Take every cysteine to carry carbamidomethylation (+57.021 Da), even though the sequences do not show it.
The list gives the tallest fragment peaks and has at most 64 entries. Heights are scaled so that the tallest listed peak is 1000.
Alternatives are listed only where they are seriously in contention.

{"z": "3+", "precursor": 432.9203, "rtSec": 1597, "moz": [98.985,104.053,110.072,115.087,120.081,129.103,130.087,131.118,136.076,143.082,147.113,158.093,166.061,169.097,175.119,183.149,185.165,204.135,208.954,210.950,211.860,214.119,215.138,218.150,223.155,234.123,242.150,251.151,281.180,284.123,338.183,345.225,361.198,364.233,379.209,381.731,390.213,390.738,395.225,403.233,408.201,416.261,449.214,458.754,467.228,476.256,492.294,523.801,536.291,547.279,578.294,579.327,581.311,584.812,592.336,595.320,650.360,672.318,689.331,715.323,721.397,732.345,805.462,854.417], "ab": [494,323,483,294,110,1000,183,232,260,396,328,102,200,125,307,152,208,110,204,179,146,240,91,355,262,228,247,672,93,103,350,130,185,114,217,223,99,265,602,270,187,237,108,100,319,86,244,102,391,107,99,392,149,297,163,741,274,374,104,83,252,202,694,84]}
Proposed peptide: LHLQPIKEYR - 0.99
Molecular formula: C60H97N17O15; Calculated monoisotopic mass: 1295.7350 Da; Precursor error: +3.1 ppm; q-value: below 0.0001; From protein: Ryanodine receptor 1 (Ryr1, E9PZQ0); Residues: 822-831; Neutral mass: 1295.739 Da
Marked peaks: 110.07 imm(H), 136.08 imm(Y), 158.09 y1-NH3, 175.12 y1, 223.16 a2, 251.15 b2, 338.18 y2, 364.23 b3, 379.21 internal-HLQ, 395.23 y9^3+, 403.23 y6^2+, 449.21 y3-H2O, 458.75 y7-NH3^2+, 467.23 y3, 492.29 b4, 523.80 y8^2+, 578.29 y4-NH3, 592.34 y9^2+, 595.32 y4, 805.46 y6

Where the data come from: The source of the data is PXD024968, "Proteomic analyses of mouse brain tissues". This sample is of Mus musculus origin. Digestion: trypsin. The spectra come from Q Exactive HF, and fragmentation was by HCD.